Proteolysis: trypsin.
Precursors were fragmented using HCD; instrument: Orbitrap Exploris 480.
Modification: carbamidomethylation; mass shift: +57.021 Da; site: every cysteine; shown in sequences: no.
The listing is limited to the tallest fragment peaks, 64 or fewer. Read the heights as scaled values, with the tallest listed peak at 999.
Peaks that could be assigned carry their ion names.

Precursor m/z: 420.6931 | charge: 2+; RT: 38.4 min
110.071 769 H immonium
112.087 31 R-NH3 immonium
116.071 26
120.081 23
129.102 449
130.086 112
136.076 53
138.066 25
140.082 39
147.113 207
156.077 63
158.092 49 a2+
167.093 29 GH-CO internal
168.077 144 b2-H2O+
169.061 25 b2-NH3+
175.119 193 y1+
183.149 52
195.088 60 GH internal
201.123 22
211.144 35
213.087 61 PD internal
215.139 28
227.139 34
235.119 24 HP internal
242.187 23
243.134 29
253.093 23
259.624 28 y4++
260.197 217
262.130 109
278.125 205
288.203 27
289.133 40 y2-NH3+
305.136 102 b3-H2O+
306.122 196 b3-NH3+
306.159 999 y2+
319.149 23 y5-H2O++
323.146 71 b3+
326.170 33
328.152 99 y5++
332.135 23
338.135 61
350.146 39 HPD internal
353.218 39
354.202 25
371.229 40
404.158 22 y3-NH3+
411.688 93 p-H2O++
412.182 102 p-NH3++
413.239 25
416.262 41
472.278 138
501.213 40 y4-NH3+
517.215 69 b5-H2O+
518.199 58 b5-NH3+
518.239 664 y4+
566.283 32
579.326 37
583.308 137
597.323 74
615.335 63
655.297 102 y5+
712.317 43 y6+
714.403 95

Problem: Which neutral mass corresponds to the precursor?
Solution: 839.372 Da [(m/z − 1.00728) × 2].

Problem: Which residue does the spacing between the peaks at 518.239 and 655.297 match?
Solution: The gap comes to 137.058. The residue that fits is histidine (H), residue mass 137.059.

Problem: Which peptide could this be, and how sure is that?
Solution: QGHPDMR - 99%

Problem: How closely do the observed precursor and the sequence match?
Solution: The computed m/z is 420.6927; the error is therefore +1.0 ppm.